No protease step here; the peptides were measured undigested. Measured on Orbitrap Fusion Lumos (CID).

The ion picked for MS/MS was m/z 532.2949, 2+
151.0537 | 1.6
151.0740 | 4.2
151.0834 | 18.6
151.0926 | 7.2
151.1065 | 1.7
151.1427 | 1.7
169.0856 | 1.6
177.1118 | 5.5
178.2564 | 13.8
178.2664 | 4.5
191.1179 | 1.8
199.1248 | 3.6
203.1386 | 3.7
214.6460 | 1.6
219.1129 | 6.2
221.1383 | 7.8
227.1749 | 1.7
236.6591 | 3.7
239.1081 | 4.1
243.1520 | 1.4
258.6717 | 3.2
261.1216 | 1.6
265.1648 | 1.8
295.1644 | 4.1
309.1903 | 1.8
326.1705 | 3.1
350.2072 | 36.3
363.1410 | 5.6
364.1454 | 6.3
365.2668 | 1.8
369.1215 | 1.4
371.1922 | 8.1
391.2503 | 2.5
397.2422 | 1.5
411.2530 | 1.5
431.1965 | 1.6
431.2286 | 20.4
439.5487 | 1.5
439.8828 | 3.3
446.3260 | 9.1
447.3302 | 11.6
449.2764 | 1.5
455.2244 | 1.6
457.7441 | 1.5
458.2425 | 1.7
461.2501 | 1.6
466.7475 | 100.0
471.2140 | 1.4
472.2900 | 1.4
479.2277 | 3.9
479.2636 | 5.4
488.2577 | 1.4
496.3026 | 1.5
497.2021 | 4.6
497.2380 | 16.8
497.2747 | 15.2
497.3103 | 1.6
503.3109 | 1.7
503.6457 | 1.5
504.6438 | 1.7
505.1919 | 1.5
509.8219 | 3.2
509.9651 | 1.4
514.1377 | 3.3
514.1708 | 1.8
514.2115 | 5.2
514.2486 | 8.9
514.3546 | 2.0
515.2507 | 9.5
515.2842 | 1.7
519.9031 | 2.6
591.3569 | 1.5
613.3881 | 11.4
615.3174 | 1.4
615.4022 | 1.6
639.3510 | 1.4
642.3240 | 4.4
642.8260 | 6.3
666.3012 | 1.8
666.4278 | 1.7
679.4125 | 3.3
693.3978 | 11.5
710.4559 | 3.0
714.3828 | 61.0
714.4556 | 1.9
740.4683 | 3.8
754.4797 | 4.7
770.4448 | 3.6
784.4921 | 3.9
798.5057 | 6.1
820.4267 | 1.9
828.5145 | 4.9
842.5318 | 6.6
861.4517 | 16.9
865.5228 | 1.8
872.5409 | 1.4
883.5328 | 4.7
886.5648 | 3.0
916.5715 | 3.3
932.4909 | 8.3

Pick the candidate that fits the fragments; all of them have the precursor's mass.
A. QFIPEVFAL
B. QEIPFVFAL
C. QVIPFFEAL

B, QEIPFVFAL.

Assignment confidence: 0.99
What each peak is: 203.14 (y2), 350.21 (y3), 371.19 (b3), 449.28 (y4), 615.32 (b5), 693.40 (y6), 714.38 (b6), 861.45 (b7), 932.49 (b8)